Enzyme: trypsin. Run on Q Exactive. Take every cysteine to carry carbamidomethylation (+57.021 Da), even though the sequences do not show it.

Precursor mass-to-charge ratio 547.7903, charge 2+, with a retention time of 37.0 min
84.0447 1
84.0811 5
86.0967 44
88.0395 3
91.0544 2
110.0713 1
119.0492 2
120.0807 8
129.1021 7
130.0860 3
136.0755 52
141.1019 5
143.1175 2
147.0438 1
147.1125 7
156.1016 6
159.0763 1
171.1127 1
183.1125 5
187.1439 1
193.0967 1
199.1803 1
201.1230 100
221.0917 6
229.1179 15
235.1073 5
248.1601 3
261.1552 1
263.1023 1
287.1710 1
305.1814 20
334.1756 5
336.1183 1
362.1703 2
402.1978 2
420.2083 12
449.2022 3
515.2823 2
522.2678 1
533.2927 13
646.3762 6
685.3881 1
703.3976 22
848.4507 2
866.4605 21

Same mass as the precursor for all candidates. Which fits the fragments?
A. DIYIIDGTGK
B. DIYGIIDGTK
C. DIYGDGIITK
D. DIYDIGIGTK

Best fit: B
The matched b and y ions number 5 for A, 10 for B, 7 for C and 6 for D.

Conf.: confident, 99%
What each peak is:
84.0811  imm K-NH3
86.0967  imm L/I
88.0395  a1+
129.1021  y1-H2O+
130.0860  y1-NH3+
136.0755  imm Y
143.1175  internal GI-CO
147.1125  y1+
159.0763  internal GT
171.1127  internal GI
193.0967  internal YG-CO
201.1230  a2+
221.0917  internal YG
229.1179  b2+
248.1601  y2+
287.1710  y3-H2O+
305.1814  y3+
334.1756  internal IYG
402.1978  y4-H2O+
420.2083  y4+
449.2022  b4+
515.2823  y5-H2O+
533.2927  y5+
646.3762  y6+
685.3881  y7-H2O+
703.3976  y7+
848.4507  y8-H2O+
866.4605  y8+